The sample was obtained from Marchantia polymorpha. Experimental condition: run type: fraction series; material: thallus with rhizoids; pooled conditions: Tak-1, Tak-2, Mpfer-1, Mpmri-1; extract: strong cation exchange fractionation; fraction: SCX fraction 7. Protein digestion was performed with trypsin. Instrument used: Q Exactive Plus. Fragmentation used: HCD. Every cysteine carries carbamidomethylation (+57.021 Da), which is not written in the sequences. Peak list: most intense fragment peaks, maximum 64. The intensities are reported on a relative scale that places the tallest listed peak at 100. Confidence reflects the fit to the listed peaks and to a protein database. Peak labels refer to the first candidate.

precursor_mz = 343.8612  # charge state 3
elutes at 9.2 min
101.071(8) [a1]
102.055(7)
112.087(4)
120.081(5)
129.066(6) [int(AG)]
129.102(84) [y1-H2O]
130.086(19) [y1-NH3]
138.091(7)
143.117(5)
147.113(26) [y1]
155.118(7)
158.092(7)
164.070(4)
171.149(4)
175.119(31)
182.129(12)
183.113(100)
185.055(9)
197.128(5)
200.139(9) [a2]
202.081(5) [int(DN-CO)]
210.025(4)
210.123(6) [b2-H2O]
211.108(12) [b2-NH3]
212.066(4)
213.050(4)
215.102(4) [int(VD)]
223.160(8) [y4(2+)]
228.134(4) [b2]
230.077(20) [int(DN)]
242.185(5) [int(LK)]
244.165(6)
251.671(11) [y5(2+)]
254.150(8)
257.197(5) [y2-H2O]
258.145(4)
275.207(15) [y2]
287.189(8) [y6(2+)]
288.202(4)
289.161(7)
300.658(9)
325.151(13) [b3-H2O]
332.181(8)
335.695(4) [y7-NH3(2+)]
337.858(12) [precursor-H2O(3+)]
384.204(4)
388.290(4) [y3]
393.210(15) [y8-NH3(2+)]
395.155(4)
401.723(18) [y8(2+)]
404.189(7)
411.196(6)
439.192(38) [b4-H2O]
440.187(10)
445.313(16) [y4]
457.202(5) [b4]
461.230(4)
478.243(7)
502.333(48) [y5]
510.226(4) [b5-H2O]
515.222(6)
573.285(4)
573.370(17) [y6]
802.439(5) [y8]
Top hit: QVDNAGGLKK (0.99)
Molecular formula: C43H76N14O15; Theoretical neutral mass: 1028.5615 Da; Mass error: +0.3 ppm; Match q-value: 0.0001; Stretches of unproven order: Q1-V2, D3-N4